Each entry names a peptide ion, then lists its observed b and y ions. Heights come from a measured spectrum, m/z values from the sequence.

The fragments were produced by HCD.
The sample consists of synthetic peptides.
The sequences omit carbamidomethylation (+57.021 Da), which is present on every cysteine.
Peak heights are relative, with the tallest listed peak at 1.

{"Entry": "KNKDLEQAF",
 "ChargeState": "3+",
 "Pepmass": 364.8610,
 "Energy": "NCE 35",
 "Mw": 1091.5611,
 "mass": [166.09, 237.12, 243.15, 243.64, 300.18, 364.70, 371.24, 428.73, 464.25, 486.27, 599.35, 728.39, 856.45],
 "relInt": [1.000, 0.060, 0.070, 0.020, 0.030, 0.110, 0.030, 0.040, 0.010, 0.070, 0.040, 0.050, 0.010],
 "assignment": ["y1", "y2", "b2", "b4++", "b5++", "b6++", "b3", "b7++", "b8++", "b4", "b5", "b6", "b7"]}

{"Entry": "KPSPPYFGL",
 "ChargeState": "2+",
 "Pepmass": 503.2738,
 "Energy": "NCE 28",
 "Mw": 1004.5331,
 "mass": [132.10, 189.12, 226.15, 254.15, 313.19, 335.68, 336.19, 409.22, 410.24, 437.73, 499.26, 507.29, 596.31, 670.36, 693.36, 780.39, 817.42, 874.45],
 "relInt": [0.410, 0.890, 0.140, 0.060, 0.070, 0.010, 0.240, 0.020, 0.070, 0.080, 0.010, 0.040, 0.050, 1.000, 0.150, 0.020, 0.830, 0.510],
 "assignment": ["y1", "y2", "b2", "b5++", "b3", "b6++", "y3", "b7++", "b4", "b8++", "y4", "b5", "y5", "b6", "y6", "y7", "b7", "b8"]}

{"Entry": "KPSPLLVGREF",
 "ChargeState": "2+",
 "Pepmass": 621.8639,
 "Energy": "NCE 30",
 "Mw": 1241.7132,
 "mass": [166.09, 226.15, 313.19, 465.77, 508.25, 509.29, 539.32, 557.82, 607.32, 636.41, 720.40, 833.49, 930.54, 1017.57, 1114.63],
 "relInt": [0.062, 0.875, 0.250, 0.500, 0.250, 0.125, 0.125, 0.500, 0.375, 0.062, 0.312, 0.125, 1.000, 0.875, 0.938],
 "assignment": ["y1", "b2", "b3", "y8++", "y4", "y9++", "b10++", "y10++", "y5", "b6", "y6", "y7", "y8", "y9", "y10"]}

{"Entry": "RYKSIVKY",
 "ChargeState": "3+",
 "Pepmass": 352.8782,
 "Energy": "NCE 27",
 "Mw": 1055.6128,
 "mass": [182.08, 261.67, 268.15, 310.18, 320.17, 324.70, 409.24, 438.28, 448.27, 522.33, 535.30, 609.36, 648.38, 747.45],
 "relInt": [0.380, 0.070, 0.480, 0.560, 0.560, 0.110, 0.770, 0.230, 1.000, 0.140, 0.210, 0.170, 0.110, 0.320],
 "assignment": ["y1", "y4++", "b4++", "y2", "b2", "b5++", "y3", "b7++", "b3", "y4", "b4", "y5", "b5", "b6"]}

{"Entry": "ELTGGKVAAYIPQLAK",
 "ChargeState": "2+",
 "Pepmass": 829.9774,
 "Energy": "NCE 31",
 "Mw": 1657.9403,
 "mass": [147.11, 218.15, 243.13, 331.23, 458.22, 459.29, 556.35, 586.32, 658.39, 669.43, 685.39, 708.91, 721.41, 756.43, 765.46, 827.46, 832.49, 903.53, 974.57, 990.53, 1073.64, 1103.61],
 "relInt": [0.129, 0.161, 0.065, 0.161, 0.065, 0.032, 1.000, 0.097, 0.097, 0.097, 0.194, 0.161, 0.097, 0.097, 0.032, 0.065, 0.161, 0.161, 0.387, 0.129, 0.226, 0.355],
 "assignment": ["y1", "y2", "b2", "y3", "b5", "y4", "y5", "b6", "y13++", "y6", "b7", "y14++", "b14++", "b8", "y15++", "b9", "y7", "y8", "y9", "b10", "y10", "b11"]}

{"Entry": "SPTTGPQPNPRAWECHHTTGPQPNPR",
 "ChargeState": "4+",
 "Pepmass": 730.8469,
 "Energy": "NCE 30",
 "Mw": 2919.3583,
 "mass": [185.09, 272.17, 286.14, 387.19, 444.21, 483.27, 552.78, 621.31, 669.32, 701.33, 708.38, 751.36, 765.40, 766.37, 813.37, 826.39, 840.38, 845.40, 845.72, 866.45, 879.08, 880.42, 908.91, 912.77, 916.09, 945.12, 967.50, 1020.98, 1104.55, 1126.53],
 "relInt": [0.240, 0.030, 0.080, 0.050, 0.050, 0.060, 0.140, 0.030, 0.050, 0.070, 0.090, 0.200, 0.120, 0.040, 0.010, 0.390, 0.090, 0.650, 1.000, 0.200, 0.540, 0.080, 0.030, 0.410, 0.020, 0.010, 0.240, 0.010, 0.050, 0.100],
 "assignment": ["b2", "y2", "b3", "b4", "b5", "y4", "y10++", "y11++", "b7", "y12++", "y6", "y19+++", "y7", "b8", "b22+++", "y21+++", "b15++", "y22+++", "b23+++", "y8", "y23+++", "b9", "b16++", "y24+++", "b25+++", "y25+++", "y9", "y17++", "y10", "y19++"]}

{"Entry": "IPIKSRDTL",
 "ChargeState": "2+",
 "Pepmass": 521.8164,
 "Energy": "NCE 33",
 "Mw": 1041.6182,
 "mass": [211.14, 324.23, 360.21, 405.75, 416.75, 456.27, 465.27, 591.31, 719.40, 832.49, 929.54],
 "relInt": [0.140, 0.010, 0.040, 0.020, 0.040, 0.040, 1.000, 0.150, 0.430, 0.300, 0.210],
 "assignment": ["b2", "b3", "y6++", "b7++", "y7++", "b8++", "y8++", "y5", "y6", "y7", "y8"]}